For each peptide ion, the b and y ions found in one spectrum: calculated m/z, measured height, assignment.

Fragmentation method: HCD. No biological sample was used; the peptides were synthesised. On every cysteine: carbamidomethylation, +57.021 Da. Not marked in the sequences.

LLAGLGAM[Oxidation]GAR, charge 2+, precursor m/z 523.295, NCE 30
175.119 / 16 (y1+); 227.175 / 66 (b2+); 261.129 / 2 (y5++); 298.213 / 21 (b3+);
303.178 / 5 (y3+); 346.181 / 10 (y7++); 355.234 / 18 (b4+); 374.692 / 6 (y8++);
410.211 / 17 (y9++); 450.213 / 8 (y4+); 466.753 / 9 (y10++); 468.318 / 6 (b5+);
521.250 / 10 (y5+); 578.271 / 68 (y6+); 691.356 / 15 (y7+); 748.377 / 56 (y8+);
819.414 / 100 (y9+); 932.498 / 10 (y10+)

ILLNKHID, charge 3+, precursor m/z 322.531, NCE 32
134.045 / 10 (y1+); 227.175 / 16 (b2+); 247.129 / 14 (y2+); 313.666 / 6 (y5++);
370.208 / 11 (y6++); 384.188 / 100 (y3+); 426.751 / 3 (y7++); 512.283 / 20 (y4+);
626.326 / 42 (y5+); 739.410 / 18 (y6+)

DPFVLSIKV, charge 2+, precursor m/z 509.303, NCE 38
118.086 / 5 (y1+); 213.087 / 60 (b2+); 246.181 / 100 (y2+); 359.265 / 17 (y3+);
360.155 / 84 (b3+); 446.297 / 27 (y4+); 451.789 / 3 (y8++); 459.224 / 21 (b4+);
559.381 / 39 (y5+); 572.308 / 5 (b5+); 658.450 / 20 (y6+); 659.340 / 3 (b6+);
805.518 / 15 (y7+); 902.571 / 1 (y8+)

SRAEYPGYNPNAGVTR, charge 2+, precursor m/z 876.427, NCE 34
175.119 / 51 (y1+); 244.140 / 18 (b2+); 315.178 / 10 (b3+); 444.220 / 45 (b4+);
573.289 / 16 (y11++); 607.283 / 23 (b5+); 714.389 / 38 (y7+); 924.421 / 12 (b8+);
991.496 / 11 (y9+); 1038.464 / 43 (b9+); 1048.517 / 14 (y10+); 1145.570 / 100 (y11+);
1308.633 / 25 (y12+); 1437.676 / 11 (y13+); 1508.713 / 24 (y14+)

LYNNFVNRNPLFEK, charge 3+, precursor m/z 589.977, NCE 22
147.113 / 1 (y1+); 277.155 / 14 (b2+); 391.198 / 1 (b3+); 505.241 / 1 (b4+);
509.277 / 4 (y8++); 558.812 / 6 (y9++); 568.286 / 3 (b9++); 632.346 / 6 (y10++);
633.361 / 3 (y5+); 689.367 / 10 (y11++); 746.389 / 100 (y12++); 746.888 / 74 (b12++);
747.404 / 20 (y6+); 827.920 / 35 (y13++)

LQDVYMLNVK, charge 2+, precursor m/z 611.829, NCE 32
147.113 / 9 (y1+); 242.150 / 55 (b2+); 246.181 / 8 (y2+); 357.177 / 45 (b3+);
360.224 / 27 (y3+); 384.210 / 4 (y6++); 473.308 / 25 (y4+); 555.287 / 4 (y9++);
604.349 / 28 (y5+); 750.349 / 3 (b6+); 767.412 / 66 (y6+); 866.480 / 26 (y7+);
981.507 / 100 (y8+); 1109.566 / 12 (y9+)

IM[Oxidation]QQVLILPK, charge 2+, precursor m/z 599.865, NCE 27
147.113 / 7 (y1+); 244.166 / 99 (y2+); 261.127 / 47 (b2+); 357.250 / 55 (y3+);
389.185 / 11 (b3+); 469.805 / 5 (y8++); 470.334 / 14 (y4+); 517.244 / 10 (b4+);
543.323 / 55 (y9++); 583.418 / 22 (y5+); 616.312 / 16 (b5+); 682.486 / 23 (y6+);
729.396 / 24 (b6+); 810.545 / 27 (y7+); 842.480 / 25 (b7+); 938.603 / 100 (y8+);
955.565 / 11 (b8+); 1085.639 / 8 (y9+)

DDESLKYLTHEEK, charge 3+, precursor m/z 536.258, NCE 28
147.113 / 18 (y1+); 231.061 / 69 (b2+); 271.632 / 14 (y4++); 276.155 / 15 (y2+);
322.156 / 12 (y5++); 360.104 / 17 (b3+); 378.698 / 6 (y6++); 405.198 / 9 (y3+);
447.136 / 9 (b4+); 460.230 / 14 (y7++); 524.277 / 34 (y8++); 542.257 / 29 (y4+);
560.220 / 5 (b5+); 580.819 / 23 (y9++); 601.788 / 3 (b10++); 624.335 / 100 (y10++);
643.305 / 44 (y5+); 666.309 / 21 (b11++); 688.315 / 4 (b6+); 688.856 / 98 (y11++);
730.831 / 12 (b12++); 746.370 / 18 (y12++); 756.389 / 15 (y6+); 851.378 / 20 (b7+);
919.452 / 19 (y7+); 964.462 / 6 (b8+); 1047.547 / 6 (y8+)

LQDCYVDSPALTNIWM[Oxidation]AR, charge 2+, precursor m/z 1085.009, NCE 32
175.119 / 16 (y1+); 242.150 / 33 (b2+); 246.156 / 13 (y2+); 357.177 / 33 (b3+);
393.191 / 10 (y3+); 517.208 / 13 (b4+); 579.271 / 32 (y4+); 680.271 / 12 (b5+);
692.355 / 11 (y5+); 779.339 / 8 (b6+); 806.398 / 15 (y6+); 907.445 / 32 (y7+);
1020.530 / 18 (y8+); 1091.567 / 10 (y9+); 1188.619 / 100 (y10+); 1275.651 / 52 (y11+);
1390.678 / 69 (y12+); 1489.747 / 29 (y13+); 1652.810 / 7 (y14+)

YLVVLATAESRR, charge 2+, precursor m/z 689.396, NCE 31
175.119 / 43 (y1+); 277.155 / 100 (b2+); 360.193 / 1 (y6++); 376.223 / 66 (b3+);
395.712 / 4 (y7++); 418.252 / 24 (y3+); 452.254 / 11 (y8++); 475.292 / 22 (b4+);
501.788 / 19 (y9++); 547.295 / 4 (y4+); 551.322 / 44 (y10++); 588.376 / 6 (b5+);
607.864 / 13 (y11++); 618.332 / 10 (y5+); 659.413 / 6 (b6+); 719.379 / 23 (y6+);
760.460 / 2 (b7+); 790.417 / 28 (y7+); 831.497 / 1 (b8+); 903.501 / 25 (y8+);
960.540 / 3 (b9+); 1002.569 / 18 (y9+); 1101.637 / 9 (y10+); 1203.673 / 15 (b11+)

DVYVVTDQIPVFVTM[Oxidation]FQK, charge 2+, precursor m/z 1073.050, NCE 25
215.103 / 2 (b2+); 378.166 / 20 (b3+); 422.240 / 1 (y3+); 477.234 / 30 (b4+);
569.275 / 1 (y4+); 576.303 / 17 (b5+); 670.323 / 12 (y5+); 677.350 / 8 (b6+);
769.391 / 5 (y6+); 792.377 / 4 (b7+); 916.460 / 12 (y7+); 920.436 / 15 (b8+);
966.003 / 2 (y16++); 1015.528 / 6 (y8+); 1033.520 / 30 (b9+); 1112.581 / 100 (y9+);
1225.665 / 13 (y10+); 1353.724 / 5 (y11+); 1468.750 / 9 (y12+); 1569.798 / 21 (y13+);
1668.867 / 12 (y14+)

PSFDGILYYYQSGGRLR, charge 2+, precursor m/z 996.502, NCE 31
175.119 / 6 (y1+); 288.203 / 1 (y2+); 447.187 / 2 (b4+); 617.293 / 2 (b6+);
730.377 / 2 (b7+); 773.412 / 100 (y13++); 830.926 / 2 (y14++); 904.460 / 1 (y15++);
1099.564 / 4 (y9+); 1262.628 / 4 (y10+); 1375.712 / 2 (y11+)